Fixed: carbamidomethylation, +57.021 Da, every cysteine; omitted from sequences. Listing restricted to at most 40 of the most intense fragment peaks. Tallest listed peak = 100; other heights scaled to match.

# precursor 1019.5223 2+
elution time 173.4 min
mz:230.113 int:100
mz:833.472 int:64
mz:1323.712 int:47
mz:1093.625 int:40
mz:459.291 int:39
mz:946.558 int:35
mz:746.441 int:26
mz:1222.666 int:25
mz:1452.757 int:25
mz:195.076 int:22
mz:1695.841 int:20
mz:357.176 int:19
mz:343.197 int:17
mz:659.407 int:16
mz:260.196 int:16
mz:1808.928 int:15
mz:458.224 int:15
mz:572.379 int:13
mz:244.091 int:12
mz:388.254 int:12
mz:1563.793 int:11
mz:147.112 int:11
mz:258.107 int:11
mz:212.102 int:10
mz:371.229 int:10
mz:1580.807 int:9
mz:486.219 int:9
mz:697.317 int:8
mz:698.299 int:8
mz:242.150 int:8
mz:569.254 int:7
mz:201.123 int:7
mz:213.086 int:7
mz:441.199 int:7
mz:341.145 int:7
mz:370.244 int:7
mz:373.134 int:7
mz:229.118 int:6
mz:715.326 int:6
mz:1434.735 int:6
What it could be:
  TQLDQETEFLSSSIAQLK | very strong, 99%
Chemical formula: C88H144N22O33
Theoretical neutral mass: 2037.0266 Da
Intensity explained: 96%
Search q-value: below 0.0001
Source protein: Prefoldin subunit 5 (pfdn5, A9JT16)
Location: 18-35
Observed mass: 2037.030 Da
Residues the ladder does not order: T1-Q2
Peak assignments: y1 147.112, internal LS 201.123, b2-18 212.102, b2-17 213.086, internal LD 229.118, b2 230.113, internal QL 242.150, internal DQ 244.091, internal QE 258.107, y2 260.196, b3 343.197, internal QLD 357.176, y3-18 370.244, y3-17 371.229, internal DQE 373.134, y3 388.254, b4-17 441.199, b4 458.224, y4 459.291, internal LDQE 486.219, b5-17 569.254, y5 572.379, y6 659.407, b6-18 697.317, b6-17 698.299, b6 715.326, y7 746.441, y8 833.472, y9 946.558, y10 1093.625, y11 1222.666, y12 1323.712, y13-18 1434.735, y13 1452.757, y14-17 1563.793, y14 1580.807, y15 1695.841, y16 1808.928

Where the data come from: Taxonomy: Danio rerio. The proteins underwent trypsin digestion. The instrument was Q Exactive.